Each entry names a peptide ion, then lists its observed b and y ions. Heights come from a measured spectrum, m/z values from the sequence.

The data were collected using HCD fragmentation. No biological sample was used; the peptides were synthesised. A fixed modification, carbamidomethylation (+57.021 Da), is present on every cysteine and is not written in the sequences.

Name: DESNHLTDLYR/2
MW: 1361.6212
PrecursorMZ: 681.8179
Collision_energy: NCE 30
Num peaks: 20
175.119 29 y1
245.077 29 b2
332.109 5 b3
338.182 12 y2
451.266 46 y3
459.246 49 y7++
516.267 20 y8++
559.783 61 y9++
566.293 22 y4
583.211 39 b5
624.304 34 y10++
667.341 95 y5
696.295 27 b6
780.425 100 y6
797.342 7 b7
912.369 24 b8
917.484 46 y7
1025.453 5 b9
1031.527 12 y8
1118.559 15 y9

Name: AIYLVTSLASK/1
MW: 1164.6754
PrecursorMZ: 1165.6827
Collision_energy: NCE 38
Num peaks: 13
147.113 5 y1
185.128 26 b2
234.145 12 y2
305.182 11 y3
348.192 100 b3
418.266 5 y4
461.276 26 b4
505.298 7 y5
560.344 8 b5
606.346 8 y6
661.392 2 b6
705.414 3 y7
748.424 1 b7

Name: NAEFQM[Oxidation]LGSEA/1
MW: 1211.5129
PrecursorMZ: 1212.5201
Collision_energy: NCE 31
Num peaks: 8
186.087 76 b2
315.130 100 b3
462.198 48 b4
476.235 19 y5
590.257 63 b5
623.271 60 y6
737.292 85 b6
850.376 41 b7